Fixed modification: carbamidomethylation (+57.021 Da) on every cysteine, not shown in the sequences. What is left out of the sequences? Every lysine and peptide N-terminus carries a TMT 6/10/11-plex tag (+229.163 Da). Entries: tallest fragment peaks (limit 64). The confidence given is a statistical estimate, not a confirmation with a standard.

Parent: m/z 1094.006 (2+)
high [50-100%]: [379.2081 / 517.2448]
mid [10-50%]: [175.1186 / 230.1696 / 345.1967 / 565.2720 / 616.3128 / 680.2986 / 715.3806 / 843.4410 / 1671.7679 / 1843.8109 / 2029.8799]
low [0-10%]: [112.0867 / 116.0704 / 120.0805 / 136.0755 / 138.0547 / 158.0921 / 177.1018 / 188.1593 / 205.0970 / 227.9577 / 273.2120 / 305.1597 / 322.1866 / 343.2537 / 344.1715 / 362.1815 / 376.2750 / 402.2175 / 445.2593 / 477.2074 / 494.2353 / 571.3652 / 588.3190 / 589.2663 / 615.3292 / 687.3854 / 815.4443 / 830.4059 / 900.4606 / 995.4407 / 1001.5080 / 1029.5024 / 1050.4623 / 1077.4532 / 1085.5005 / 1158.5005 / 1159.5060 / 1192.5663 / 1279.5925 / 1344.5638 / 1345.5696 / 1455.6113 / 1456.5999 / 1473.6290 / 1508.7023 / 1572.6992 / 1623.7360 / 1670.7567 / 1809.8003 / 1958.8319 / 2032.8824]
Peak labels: 175.1186 = y1 | 322.1866 = y2 | 379.2081 = y3 | 494.2353 = y4 | 565.2720 = y5 | 680.2986 = y6 | 995.4407 = y9 | 1158.5005 = y10 | 1344.5638 = y12 | 1670.7567 = y15 | 345.1967 = b1 | 402.2175 = b2 | 517.2448 = b3 | 616.3128 = b4 | 715.3806 = b5 | 843.4410 = b6 | 900.4606 = b7 | 1029.5024 = b8 | 1192.5663 = b9 | 1279.5925 = b10 | 158.0921 = y1-NH3 | 305.1597 = y2-NH3 | 362.1815 = y3-NH3 | 477.2074 = y4-NH3 | 1455.6113 = y13-NH3 | 588.3190 = a4 | 687.3854 = a5 | 815.4443 = a6 | 1001.5080 = a8 | 177.1018 = internal-GF-CO | 205.0970 = internal-GF | 112.0867 = imm(R-NH3) | 120.0805 = imm(F) | 136.0755 = imm(Y) | 230.1696 = intact tag | 1345.5696 = y12 iso1
Interpretation: DGDVVQGEYSLDDADGFR (confidence 99%)
Modifications: only the fixed ones | Theoretical neutral mass: 2185.9967 Da | Intensity explained: 78% | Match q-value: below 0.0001 | Precursor neutral mass: 2185.997 Da | Order taken from the database: L11-D12

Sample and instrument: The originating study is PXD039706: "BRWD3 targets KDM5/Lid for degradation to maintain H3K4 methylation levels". The biological material was derived from Drosophila melanogaster. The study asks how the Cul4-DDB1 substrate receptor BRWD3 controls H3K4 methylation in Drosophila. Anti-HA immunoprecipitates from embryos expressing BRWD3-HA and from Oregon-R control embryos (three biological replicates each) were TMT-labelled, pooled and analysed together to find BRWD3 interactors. The sample: material: embryos; time: 18-24 h after egg laying; extract: anti-HA immunoprecipitation; mixed conditions: BRWD3-HA IP and Oregon-R control IP, 3 replicates each. Proteins were digested with trypsin. How were the spectra acquired? On Orbitrap Fusion, using HCD.